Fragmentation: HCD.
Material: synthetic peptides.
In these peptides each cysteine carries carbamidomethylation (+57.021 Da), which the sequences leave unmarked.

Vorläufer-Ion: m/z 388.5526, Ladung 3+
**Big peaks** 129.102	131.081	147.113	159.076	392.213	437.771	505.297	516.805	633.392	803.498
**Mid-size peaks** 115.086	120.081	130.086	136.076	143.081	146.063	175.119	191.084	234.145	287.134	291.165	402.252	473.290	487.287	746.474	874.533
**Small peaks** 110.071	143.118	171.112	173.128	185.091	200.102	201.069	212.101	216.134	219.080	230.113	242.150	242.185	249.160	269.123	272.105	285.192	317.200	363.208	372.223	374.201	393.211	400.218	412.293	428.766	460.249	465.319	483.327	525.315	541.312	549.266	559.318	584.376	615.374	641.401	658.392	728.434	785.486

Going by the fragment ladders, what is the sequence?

Precursor neutral mass is 1162.636 Da (m/z 388.5526, charge state 3+).

Starting from water plus a proton (19.018), the y series reads from the C-terminus:
y1 147.113: +128.095 = K
y2 234.145: +87.032 = S
y3 291.165: +57.020 = G
y4 392.213: +101.048 = T
y5 505.297: +113.084 = L/I
y6 633.392: +128.095 = K
y7 746.474: +113.082 = L/I
y8 803.498: +57.024 = G
y9 874.533: +71.035 = A
What remains between the final y ion and the whole peptide (MH+)? 289.11 = an unread stretch

From these steps alone: [gap 289.11]AGLKLTGSK. L is written for L/I.

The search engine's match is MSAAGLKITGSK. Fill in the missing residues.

MSA weighs 289.110, for the gap of 289.11.
Its calculated mass is 1162.638 Da, and the precursor gives 1162.636.

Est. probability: 99%
Identified fragments:
mz,ion
129.102,y1-H2O
159.076,int SA
437.771,y9^2
131.081,int SA-CO
392.213,y4
505.297,y5
803.498,y8
633.392,y6
516.805,y11^2
147.113,y1
874.533,y9
473.290,y10^2
130.086,y1-NH3
402.252,y8^2
191.084,a2
291.165,y3
487.287,y5-H2O
287.134,int SAAG
234.145,y2
746.474,y7
115.086,int AA-CO
143.081,int AA
230.113,int SAA
143.118,int GL-CO
200.102,int AAG
242.185,int LK
374.201,y4-H2O
219.080,b2
216.134,y2-H2O
412.293,int GLKI
317.200,y6^2
212.101,int SAA-H2O
272.105,b3-H2O
201.069,b2-H2O
171.112,int GL
428.766,y9-H2O^2
242.150,int AGL
785.486,y8-H2O